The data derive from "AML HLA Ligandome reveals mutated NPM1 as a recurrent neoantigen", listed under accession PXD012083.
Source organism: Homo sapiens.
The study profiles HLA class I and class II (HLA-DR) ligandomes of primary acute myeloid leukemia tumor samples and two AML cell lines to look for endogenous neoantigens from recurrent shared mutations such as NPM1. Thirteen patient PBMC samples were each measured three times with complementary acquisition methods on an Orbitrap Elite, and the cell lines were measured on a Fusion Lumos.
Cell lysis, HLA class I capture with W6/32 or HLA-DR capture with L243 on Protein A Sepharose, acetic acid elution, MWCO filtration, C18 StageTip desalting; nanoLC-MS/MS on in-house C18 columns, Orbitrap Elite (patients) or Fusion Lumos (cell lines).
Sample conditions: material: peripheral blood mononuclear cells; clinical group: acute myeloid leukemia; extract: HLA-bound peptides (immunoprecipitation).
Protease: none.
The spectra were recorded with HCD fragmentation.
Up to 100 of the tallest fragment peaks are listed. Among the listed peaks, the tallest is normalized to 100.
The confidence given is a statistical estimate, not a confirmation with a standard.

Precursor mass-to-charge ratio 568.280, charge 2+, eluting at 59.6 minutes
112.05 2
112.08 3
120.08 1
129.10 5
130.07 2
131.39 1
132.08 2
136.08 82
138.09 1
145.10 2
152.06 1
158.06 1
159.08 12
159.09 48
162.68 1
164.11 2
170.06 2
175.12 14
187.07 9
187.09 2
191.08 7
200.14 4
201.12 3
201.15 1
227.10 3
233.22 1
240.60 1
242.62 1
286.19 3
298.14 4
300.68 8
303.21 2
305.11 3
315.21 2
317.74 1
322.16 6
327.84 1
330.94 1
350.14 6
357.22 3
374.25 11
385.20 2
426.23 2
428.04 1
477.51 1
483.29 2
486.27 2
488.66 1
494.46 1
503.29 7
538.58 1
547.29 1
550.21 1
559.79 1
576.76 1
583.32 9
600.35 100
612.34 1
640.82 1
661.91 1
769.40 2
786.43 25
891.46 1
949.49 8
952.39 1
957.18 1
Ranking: {"DAYWPEAKR": "99%"}
PTMs: none; Elemental formula: C52H74N14O15; Theoretical neutral mass: 1134.5458 Da; Intensity explained: 83%; Taxon: Homo sapiens; Observed mass: 1134.545 Da; Residues the ladder does not order: D1-A2
Fragment ions: {"y1": 175.12, "y2": 303.21, "y3": 374.25, "y4": 503.29, "y5": 600.35, "y5²⁺": 300.68, "y6": 786.43, "y7": 949.49, "b2": 187.07, "b3": 350.14, "y2-NH3": 286.19, "y3-NH3": 357.22, "y4-NH3": 486.27, "y5-NH3": 583.32, "y6-NH3": 769.40, "y6-NH3²⁺": 385.20, "a2": 159.08, "AK internal": 200.14, "PE internal": 227.10, "PEA internal": 298.14, "PEAK internal": 426.23, "imm. Y": 136.08, "imm. W": 159.09}